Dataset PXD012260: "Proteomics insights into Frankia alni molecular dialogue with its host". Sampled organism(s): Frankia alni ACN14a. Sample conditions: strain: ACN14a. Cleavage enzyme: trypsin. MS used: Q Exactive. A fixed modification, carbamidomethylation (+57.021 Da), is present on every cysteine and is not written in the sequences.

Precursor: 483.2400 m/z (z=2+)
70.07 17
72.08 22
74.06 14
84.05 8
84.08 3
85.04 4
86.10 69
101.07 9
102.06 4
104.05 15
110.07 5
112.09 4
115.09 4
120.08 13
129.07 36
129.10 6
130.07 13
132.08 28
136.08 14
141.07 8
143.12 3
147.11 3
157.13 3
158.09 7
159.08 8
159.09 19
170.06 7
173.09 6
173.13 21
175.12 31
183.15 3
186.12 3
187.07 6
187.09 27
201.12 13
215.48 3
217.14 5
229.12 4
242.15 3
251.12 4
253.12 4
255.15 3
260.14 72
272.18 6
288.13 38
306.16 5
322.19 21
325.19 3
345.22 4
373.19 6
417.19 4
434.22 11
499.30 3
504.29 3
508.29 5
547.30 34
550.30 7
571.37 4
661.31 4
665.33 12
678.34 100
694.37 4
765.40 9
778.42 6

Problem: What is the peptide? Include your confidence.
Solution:
1. TWMLQMR (99%)

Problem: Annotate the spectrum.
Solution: 74.06: a1, 84.05: imm(Q-NH3), 86.10: imm(L/I), 101.07: imm(Q), 104.05: imm(M), 112.09: imm(R-NH3), 158.09: y1-NH3, 159.09: imm(W), 175.12: y1, 242.15: int. LQ, 260.14: a2, 288.13: b2, 306.16: y2, 373.19: int. MLQ, 417.19: y3-NH3, 434.22: y3, 547.30: y4, 661.31: y5-NH3, 678.34: y5